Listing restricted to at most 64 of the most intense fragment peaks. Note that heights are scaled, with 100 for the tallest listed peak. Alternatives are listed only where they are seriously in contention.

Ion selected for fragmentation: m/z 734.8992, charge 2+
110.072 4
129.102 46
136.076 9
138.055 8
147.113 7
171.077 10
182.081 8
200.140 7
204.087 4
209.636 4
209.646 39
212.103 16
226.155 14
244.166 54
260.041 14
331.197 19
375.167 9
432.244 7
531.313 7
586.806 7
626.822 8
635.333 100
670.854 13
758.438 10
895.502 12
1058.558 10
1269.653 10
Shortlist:
#1 KAPNYHQVVTSPK [very strong]
PTMs: none
Chemical formula: C66H105N19O19
Bond coverage: 11 of 12
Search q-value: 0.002
Precursor neutral mass: 1467.784 Da
Peptide ends: one end was not made by the enzyme
Identified fragments: {"y11(2+)": 635.333, "y2": 244.166, "y1-18": 129.102, "y3": 331.197, "int PN": 212.103, "y2-18": 226.155, "y12(2+)": 670.854, "y8": 895.502, "y7": 758.438, "y9": 1058.558, "y11": 1269.653, "immonium Y": 136.076, "int PNY": 375.167, "y11-17(2+)": 626.822, "y4": 432.244, "y5": 531.313, "y10(2+)": 586.806, "b2": 200.140, "y1": 147.113, "immonium H": 110.072}

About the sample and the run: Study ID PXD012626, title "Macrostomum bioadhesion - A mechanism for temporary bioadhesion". Species sampled: Macrostomum lignano. Sample details: strain: DV1; material: adhesive footprints. Digestion protease: chymotrypsin. Fragment spectra were generated by HCD and measured on Q Exactive.